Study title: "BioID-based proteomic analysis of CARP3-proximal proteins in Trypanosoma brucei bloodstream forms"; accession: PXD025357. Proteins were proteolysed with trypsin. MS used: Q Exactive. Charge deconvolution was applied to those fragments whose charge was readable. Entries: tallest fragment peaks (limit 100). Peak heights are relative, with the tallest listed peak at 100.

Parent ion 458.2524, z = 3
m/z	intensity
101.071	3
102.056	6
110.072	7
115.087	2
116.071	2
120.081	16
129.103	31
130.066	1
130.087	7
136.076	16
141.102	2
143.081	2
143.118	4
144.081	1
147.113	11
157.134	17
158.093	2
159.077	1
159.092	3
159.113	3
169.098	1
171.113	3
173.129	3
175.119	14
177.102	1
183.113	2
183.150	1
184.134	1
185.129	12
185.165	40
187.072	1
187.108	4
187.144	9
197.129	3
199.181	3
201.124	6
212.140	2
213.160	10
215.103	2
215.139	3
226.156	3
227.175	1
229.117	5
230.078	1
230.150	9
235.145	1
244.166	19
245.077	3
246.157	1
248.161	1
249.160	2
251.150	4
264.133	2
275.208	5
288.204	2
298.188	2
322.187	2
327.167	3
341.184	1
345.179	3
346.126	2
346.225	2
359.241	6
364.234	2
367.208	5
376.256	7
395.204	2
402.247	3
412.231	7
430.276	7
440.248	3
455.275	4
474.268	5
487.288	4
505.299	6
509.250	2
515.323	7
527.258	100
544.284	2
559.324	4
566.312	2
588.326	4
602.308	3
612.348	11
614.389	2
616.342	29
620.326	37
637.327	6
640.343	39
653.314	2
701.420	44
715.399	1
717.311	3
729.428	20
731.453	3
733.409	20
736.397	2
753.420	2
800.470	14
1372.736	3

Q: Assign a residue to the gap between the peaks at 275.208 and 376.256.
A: Delta = 101.048; match: threonine (T) (residue mass 101.048).

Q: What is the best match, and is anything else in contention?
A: (fo)-LRNDILDETKK (90%)

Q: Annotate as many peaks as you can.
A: [(102.056, "imm. E"), (129.103, "y1-H2O"), (130.087, "y1-NH3"), (147.113, "y1"), (264.133, "b4++"), (275.208, "y2"), (298.188, "b2"), (346.126, "internal DET"), (367.208, "y6++"), (376.256, "y3"), (395.204, "b3-NH3"), (412.231, "b3"), (487.288, "y4-H2O"), (505.299, "y4"), (509.250, "b4-H2O"), (527.258, "b4"), (612.348, "a5"), (616.342, "y10++"), (620.326, "y5"), (640.343, "b5"), (715.399, "y6-H2O"), (733.409, "y6"), (736.397, "b6-NH3"), (753.420, "b6")]

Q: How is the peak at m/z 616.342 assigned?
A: At m/z 616.342 the ion is y10++, which denotes the last 10 residues (RNDILDETKK), charge 2+.

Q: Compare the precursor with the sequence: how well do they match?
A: Error in ppm: -0.3 (calculated m/z 458.2525).